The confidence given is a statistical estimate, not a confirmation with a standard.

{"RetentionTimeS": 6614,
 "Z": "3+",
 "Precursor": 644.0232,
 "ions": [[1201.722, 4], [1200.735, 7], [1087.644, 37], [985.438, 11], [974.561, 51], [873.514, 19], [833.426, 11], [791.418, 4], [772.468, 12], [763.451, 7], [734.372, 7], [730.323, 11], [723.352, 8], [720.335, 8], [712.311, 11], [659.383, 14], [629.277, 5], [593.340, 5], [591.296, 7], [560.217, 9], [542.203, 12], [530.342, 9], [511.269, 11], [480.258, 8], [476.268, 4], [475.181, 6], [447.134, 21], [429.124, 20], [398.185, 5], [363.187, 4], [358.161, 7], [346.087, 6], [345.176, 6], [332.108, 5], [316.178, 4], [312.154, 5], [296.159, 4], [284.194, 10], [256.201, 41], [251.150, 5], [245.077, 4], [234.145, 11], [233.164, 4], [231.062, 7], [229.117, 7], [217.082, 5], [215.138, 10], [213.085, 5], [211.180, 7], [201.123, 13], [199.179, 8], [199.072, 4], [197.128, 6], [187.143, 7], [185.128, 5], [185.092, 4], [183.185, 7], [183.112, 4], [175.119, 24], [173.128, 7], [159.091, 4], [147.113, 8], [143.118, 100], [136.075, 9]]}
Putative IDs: {"[Carbamidomethyl]-ILDDDTIITTLENLKR": "favoured, 70%"}
Observed mass: 1929.048 Da
Fragment matches:
143.12	a1
175.12	y1
187.14	internal TI-CO
197.13	internal TI-H2O
199.07	internal DT-H2O
201.12	internal LD-CO
215.14	internal TI
217.08	internal DT
229.12	internal LD
231.06	internal DD
256.20	a2
284.19	b2
332.11	internal DDT
346.09	internal DDD
447.13	internal DDDT
530.34	y4
629.28	b5
659.38	y5
712.31	b6-H2O
730.32	b6
772.47	y6
873.51	y7
974.56	y8
1087.64	y9
1200.74	y10

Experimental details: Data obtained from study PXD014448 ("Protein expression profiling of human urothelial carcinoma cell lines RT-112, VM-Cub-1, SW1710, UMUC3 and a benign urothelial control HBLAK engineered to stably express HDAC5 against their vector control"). The sample derives from Homo sapiens. The study examines how stable lentiviral overexpression of HDAC5 changes the proteome of four urothelial carcinoma cell lines (RT112, VM-Cub-1, SW1710, UM-UC-3), each compared with its vector-only control. A benign immortalized urothelial cell line (HBLAK) with vector only was included as a non-cancerous reference. Conditions of this sample: strain: UM-UC-3; material: cultured cells; genotype: HDAC5 overexpression (lentiviral); health: urothelial carcinoma; medium: DMEM GlutaMAX with 10% fetal calf serum. Proteolytic enzyme: trypsin. These are HCD spectra acquired on Q Exactive.